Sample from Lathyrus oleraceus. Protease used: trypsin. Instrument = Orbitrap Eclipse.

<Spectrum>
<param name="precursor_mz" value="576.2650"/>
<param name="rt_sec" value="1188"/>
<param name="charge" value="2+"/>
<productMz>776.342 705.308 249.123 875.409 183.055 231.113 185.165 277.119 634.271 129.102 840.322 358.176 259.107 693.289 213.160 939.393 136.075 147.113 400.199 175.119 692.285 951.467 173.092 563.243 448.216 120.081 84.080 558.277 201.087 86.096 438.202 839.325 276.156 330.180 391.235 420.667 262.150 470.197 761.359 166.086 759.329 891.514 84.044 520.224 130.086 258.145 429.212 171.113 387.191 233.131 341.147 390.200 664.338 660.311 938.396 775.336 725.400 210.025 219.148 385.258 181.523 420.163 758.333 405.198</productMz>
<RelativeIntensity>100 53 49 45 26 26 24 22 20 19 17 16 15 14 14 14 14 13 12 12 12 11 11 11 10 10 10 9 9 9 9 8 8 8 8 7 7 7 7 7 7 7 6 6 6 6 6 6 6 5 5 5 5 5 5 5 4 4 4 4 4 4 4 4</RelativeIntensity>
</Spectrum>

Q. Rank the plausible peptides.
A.
1) EFVAANDEEK (very high, 99%)

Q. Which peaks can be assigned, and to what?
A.
147.113: y1 +K
276.156: y2 +E
405.198: y3 +E
520.224: y4 +D
634.271: y5 +N
705.308: y6 +A
776.342: y7 +A
875.409: y8 +V
277.119: b2 +EF
129.102: y1-H2O
130.086: y1-NH3
258.145: y2-H2O
387.191: y3-H2O
758.333: y7-H2O
259.107: b2-H2O
358.176: b3-H2O
429.212: b4-H2O
249.123: a2
171.113: VA internal
84.044: imm. E-H2O
84.080: imm. K-NH3
120.081: imm. F

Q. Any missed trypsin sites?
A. Missed sites: 0.